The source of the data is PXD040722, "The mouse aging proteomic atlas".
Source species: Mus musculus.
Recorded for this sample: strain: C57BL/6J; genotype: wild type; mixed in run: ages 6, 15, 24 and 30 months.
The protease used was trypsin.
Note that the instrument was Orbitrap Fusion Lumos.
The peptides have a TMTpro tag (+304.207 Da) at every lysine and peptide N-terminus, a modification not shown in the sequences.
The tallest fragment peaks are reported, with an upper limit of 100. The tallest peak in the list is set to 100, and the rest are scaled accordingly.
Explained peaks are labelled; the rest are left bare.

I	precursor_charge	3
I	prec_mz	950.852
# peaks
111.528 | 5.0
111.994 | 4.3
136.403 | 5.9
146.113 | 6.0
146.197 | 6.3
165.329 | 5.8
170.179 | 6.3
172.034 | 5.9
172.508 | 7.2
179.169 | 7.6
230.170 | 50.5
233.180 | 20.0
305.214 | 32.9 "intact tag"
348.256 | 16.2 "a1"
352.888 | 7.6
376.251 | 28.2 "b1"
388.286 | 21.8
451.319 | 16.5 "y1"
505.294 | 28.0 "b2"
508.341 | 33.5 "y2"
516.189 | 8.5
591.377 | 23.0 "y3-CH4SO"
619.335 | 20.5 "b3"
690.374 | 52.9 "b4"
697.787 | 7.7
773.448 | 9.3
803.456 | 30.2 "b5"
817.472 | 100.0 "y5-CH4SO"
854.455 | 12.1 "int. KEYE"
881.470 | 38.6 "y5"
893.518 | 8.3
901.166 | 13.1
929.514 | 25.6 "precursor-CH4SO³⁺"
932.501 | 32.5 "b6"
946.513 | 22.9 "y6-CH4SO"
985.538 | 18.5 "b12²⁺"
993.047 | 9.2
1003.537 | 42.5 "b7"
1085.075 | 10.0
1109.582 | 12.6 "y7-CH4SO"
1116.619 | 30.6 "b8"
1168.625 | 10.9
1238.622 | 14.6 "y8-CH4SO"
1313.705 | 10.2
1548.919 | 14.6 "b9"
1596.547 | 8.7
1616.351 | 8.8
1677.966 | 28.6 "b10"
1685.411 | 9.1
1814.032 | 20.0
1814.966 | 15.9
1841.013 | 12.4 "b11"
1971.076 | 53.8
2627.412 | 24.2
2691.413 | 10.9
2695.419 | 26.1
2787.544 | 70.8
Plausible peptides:
1. AENAIEALKEYEPEM[Oxidation]GK	0.85
2. AENAIEALKEYEP[Oxidation]EMGK	0.10
PTMs: oxidation on M15; Formula: C107[13C]21H207N23[15N]6O40S; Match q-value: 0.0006; Peptide ends: one end was not made by the enzyme; Order not fixed by the main ion series: P13-M15